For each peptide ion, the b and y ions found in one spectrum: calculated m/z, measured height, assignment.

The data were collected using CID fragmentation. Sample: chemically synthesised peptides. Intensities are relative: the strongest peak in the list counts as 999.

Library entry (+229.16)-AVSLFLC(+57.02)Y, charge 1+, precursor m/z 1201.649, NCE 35
```text
400.276 120 = b2
487.308 240 = b3
600.392 420 = b4
747.460 999 = b5
860.544 879 = b6
901.449 10 = y7
1020.575 619 = b7
```

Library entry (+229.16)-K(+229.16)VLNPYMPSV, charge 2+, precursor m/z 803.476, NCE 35
```text
302.171 70 = y3
433.212 20 = y4
505.842 30 = b5^2
587.428 400 = b1
652.894 999 = b7^2
686.497 40 = b2
693.328 40 = y6
701.420 20 = b8^2
744.936 80 = b9^2
913.624 90 = b4
1173.740 50 = b6
1304.780 200 = b7
```

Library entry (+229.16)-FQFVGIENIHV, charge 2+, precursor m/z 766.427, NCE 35
```text
255.145 160 = y2
368.229 20 = y3
377.239 20 = b1
482.272 50 = y4
505.297 30 = b2
578.311 20 = y10^2
611.315 50 = y5
652.366 80 = b3
707.888 999 = b10^2
724.399 40 = y6
751.434 190 = b4
781.420 40 = y7
808.456 130 = b5
880.489 20 = y8
921.540 190 = b6
1027.557 20 = y9
1050.582 150 = b7
1155.616 10 = y10
1164.625 240 = b8
1277.709 759 = b9
```

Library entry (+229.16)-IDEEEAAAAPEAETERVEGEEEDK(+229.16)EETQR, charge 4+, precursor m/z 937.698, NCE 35
```text
303.178 10 = y2
343.254 70 = b1
404.225 140 = y3
458.281 390 = b2
510.288 649 = y6^2
533.268 100 = y4
567.801 160 = y7^2
587.324 170 = b3
632.323 190 = y8^2
654.990 250 = y14^3
662.310 40 = y5
696.844 220 = y9^2
698.005 70 = y15^3
716.366 200 = b4
731.687 310 = y16^3
774.701 20 = y17^3
789.876 250 = y11^2
798.380 490 = y18^3
845.409 519 = b5
854.397 60 = y12^2
873.745 549 = y20^3
897.425 230 = y21^3
903.931 130 = y13^2
916.446 290 = b6
921.104 150 = y22^3
944.783 30 = y23^3
968.462 330 = y24^3
971.466 70 = b16^2
981.982 10 = y14^2
987.483 270 = b7
1011.476 170 = y25^3
1019.568 110 = y6
1021.000 20 = b17^2
1029.495 70 = b24^3
1046.503 20 = y15^2
1054.490 150 = y26^3
1058.520 240 = b8
1072.509 240 = b25^3
1085.521 280 = b18^2
1097.027 140 = y16^2
1097.504 370 = y27^3
1114.032 10 = b19^2
1115.523 340 = b26^3
1129.557 440 = b9
1134.595 30 = y7
1135.847 390 = y28^3
1149.205 30 = b27^3
1161.548 70 = y17^2
1178.553 160 = b20^2
1191.892 410 = b28^3
1197.067 999 = y18^2
1243.074 170 = b21^2
1261.588 30 = y19^2
1263.638 30 = y8
1307.596 130 = b22^2
1310.115 909 = y20^2
1345.633 220 = y21^2
1355.653 80 = b11
1365.109 609 = b23^2
1381.152 220 = y22^2
1416.670 80 = y23^2
1516.710 10 = y25^2
1555.733 50 = b13
1578.745 20 = y11
1672.781 30 = b26^2
1703.266 20 = y28^2
1785.823 10 = b15
```

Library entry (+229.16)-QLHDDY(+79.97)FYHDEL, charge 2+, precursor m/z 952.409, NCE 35
```text
358.229 50 = b1
471.313 60 = b2
513.230 120 = y4
541.231 50 = b6^2
591.213 10 = y8^2
608.372 70 = b3
614.766 90 = b7^2
676.294 80 = y5
696.297 40 = b8^2
717.256 10 = y10^2
723.399 170 = b4
764.827 290 = b9^2
773.798 160 = y11^2
822.340 899 = b10^2
838.426 290 = b5
886.861 999 = b11^2
1066.392 110 = y7
1081.455 70 = b6
1181.419 110 = y8
1228.524 140 = b7
1296.446 50 = y9
1391.587 330 = b8
1433.505 30 = y10
1528.646 10 = b9
1546.589 30 = y11
```

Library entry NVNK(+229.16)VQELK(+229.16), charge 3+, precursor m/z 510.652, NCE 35
```text
214.119 170 = b2
245.184 40 = y2^2
309.705 20 = y3^2
328.162 30 = b3
343.213 539 = b4^2
373.734 170 = y4^2
376.276 689 = y1
392.748 360 = b5^2
423.268 150 = y5^2
456.777 569 = b6^2
489.360 999 = y2
521.298 260 = b7^2
577.840 380 = b8^2
601.897 150 = y6^2
618.402 749 = y3
658.919 869 = y7^2
685.419 120 = b4
708.453 10 = y8^2
746.461 629 = y4
784.488 190 = b5
845.529 120 = y5
```

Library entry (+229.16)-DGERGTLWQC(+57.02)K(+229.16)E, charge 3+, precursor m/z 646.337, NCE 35
```text
333.178 26 = y3^2
344.185 66 = b4^2
345.197 447 = b1
372.696 13 = b5^2
402.219 26 = b2
423.219 92 = b6^2
479.761 92 = b7^2
490.247 53 = y5^2
505.318 223 = y2
531.261 184 = b3
546.789 39 = y6^2
572.801 394 = b8^2
597.313 565 = y7^2
625.824 276 = y8^2
636.830 618 = b9^2
665.349 421 = y3
687.362 26 = b4
703.874 289 = y9^2
716.846 92 = b10^2
768.396 26 = y10^2
793.408 289 = y4
796.906 999 = y11^2
845.431 184 = b6
958.516 53 = b7
979.487 184 = y5
1092.571 53 = y6
1144.595 39 = b8
1250.640 66 = y8
```

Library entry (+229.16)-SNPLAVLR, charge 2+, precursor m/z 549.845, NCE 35
```text
175.119 320 = y1
229.658 20 = y4^2
288.203 70 = y2
317.202 190 = b1
334.726 40 = y6^2
387.271 80 = y3
391.748 30 = y7^2
431.245 649 = b2
458.309 110 = y4
528.298 70 = b3
571.393 30 = y5
641.382 290 = b4
668.445 629 = y6
712.419 999 = b5
782.488 350 = y7
811.488 999 = b6
924.572 669 = b7
```

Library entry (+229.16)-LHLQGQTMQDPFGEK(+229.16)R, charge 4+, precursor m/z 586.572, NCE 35
```text
240.660 10 = b2^2
266.692 20 = y2^2
297.202 10 = b3^2
343.254 20 = b1
359.724 10 = y4^2
361.232 130 = b4^2
389.742 60 = b5^2
453.772 150 = b6^2
479.917 10 = y10^3
480.313 180 = b2
481.785 999 = y6^2
504.295 80 = b7^2
522.603 20 = y11^3
532.377 20 = y2
539.298 40 = y7^2
569.816 40 = b8^2
593.397 90 = b3
603.327 90 = y8^2
621.991 40 = y14^3
633.845 20 = b9^2
661.419 20 = y3
668.848 130 = y9^2
691.358 639 = b10^2
718.441 10 = y4
719.372 120 = y10^2
721.456 50 = b4
723.722 10 = b15^3
739.885 10 = b11^2
778.477 30 = b5
783.401 50 = y11^2
811.912 330 = y12^2
813.419 70 = b12^2
875.941 30 = y13^2
906.536 30 = b6
962.562 20 = y6
```